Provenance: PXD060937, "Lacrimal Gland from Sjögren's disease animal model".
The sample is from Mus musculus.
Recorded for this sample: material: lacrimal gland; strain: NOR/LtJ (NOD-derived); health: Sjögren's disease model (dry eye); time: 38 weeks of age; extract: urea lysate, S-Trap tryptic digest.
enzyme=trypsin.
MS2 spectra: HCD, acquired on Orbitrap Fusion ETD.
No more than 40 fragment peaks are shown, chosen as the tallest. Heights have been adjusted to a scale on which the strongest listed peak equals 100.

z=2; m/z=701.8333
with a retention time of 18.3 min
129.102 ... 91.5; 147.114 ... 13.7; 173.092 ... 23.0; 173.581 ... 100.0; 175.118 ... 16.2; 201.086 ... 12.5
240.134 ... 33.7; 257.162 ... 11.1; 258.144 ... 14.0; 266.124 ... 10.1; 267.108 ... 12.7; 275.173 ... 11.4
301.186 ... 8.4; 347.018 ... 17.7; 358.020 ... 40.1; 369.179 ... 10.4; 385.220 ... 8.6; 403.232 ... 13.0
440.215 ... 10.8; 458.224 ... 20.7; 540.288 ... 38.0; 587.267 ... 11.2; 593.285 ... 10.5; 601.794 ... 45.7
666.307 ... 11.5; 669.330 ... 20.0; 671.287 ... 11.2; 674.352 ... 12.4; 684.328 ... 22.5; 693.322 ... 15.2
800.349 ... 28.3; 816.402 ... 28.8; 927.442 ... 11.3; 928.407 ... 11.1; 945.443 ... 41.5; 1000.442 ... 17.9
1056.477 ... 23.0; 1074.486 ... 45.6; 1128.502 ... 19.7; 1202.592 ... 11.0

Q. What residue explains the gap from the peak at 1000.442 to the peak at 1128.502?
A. For a gap of 128.060, the match is glutamine (Q), with residue mass 128.059.

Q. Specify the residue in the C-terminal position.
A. K (lysine).

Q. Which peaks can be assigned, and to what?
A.
y1 +K 147.114
y2 +Q 275.173
y3 +Q 403.232
y4 +H 540.288
y5 +E 669.330
y6 +F 816.402
y7 +E 945.443
y8 +E 1074.486
y9 +K 1202.592
y9^2+ 601.794
y10^2+ +E 666.307
b2 +AE 201.086
b4 +KE 458.224
b5 +E 587.267
b8 +FEH 1000.442
b9 +Q 1128.502
y1-H2O 129.102
y2-H2O 257.162
y2-NH3 258.144
y3-H2O 385.220
y7-H2O 927.442
y7-NH3 928.407
y8-H2O 1056.477
y9-NH3^2+ 593.285
b4-H2O 440.215
a2 173.092
a3 301.186
precursor-NH3^2+ 693.322
HQ internal 266.124
EH internal 267.108

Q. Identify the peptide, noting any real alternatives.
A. AEKEEFEHQQK
Reliability: near certain

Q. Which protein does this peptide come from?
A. Heat shock cognate 71 kDa protein (Hspa8, P63017), residues 587 to 597.

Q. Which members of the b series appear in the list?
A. b2, b4, b5, b8 and b9.

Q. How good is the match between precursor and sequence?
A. That is an error of -0.3 ppm, since the calculated m/z is 701.8335.

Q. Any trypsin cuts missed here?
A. The count is 1, after K3.